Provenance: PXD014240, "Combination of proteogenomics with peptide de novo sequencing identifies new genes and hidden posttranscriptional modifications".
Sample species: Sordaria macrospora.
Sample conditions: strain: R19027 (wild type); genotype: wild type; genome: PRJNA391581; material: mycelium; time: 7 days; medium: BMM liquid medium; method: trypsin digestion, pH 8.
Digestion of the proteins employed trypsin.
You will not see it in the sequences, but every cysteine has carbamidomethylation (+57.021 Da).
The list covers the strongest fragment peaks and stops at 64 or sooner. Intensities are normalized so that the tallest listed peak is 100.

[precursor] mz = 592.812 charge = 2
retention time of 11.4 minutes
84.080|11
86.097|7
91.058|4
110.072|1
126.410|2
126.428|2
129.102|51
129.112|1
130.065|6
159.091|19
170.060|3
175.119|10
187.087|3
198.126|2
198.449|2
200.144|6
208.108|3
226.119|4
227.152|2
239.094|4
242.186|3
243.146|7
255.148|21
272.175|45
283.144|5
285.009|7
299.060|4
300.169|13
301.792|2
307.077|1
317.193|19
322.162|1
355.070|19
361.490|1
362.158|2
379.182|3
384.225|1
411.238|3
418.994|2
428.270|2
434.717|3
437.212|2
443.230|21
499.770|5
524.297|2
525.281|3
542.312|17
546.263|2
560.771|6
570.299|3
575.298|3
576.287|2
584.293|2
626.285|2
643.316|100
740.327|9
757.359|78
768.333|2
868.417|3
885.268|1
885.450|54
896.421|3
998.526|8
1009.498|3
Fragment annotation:
  84.080 Imm-K-NH3
  86.097 Imm-L/I
  129.112 Imm-R
  159.091 Imm-W
  175.119 y1
  242.186 int(LK)
  243.146 int(KN)
  272.175 a2
  300.169 b2
  317.193 y3
  322.162 y6^2
  379.182 y7^2
  411.238 b3-NH3
  428.270 b3
  434.717 b7^2
  443.230 y8^2
  499.770 y9^2
  524.297 b4-H2O
  525.281 b4-NH3
  542.312 b4
  546.263 y5
  584.293 prec-NH3^2
  626.285 y6-NH3
  643.316 y6
  740.327 y7-NH3
  757.359 y7
  868.417 b7
  885.450 y8
  998.526 y9
Peptide matches:
  WLKNPNDAAR (confident)
Calculated monoisotopic mass: 1183.6098 Da
Share of listed intensity explained: 71%
Bonds covered: 7 of 9
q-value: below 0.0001
Neutral mass: 1183.609 Da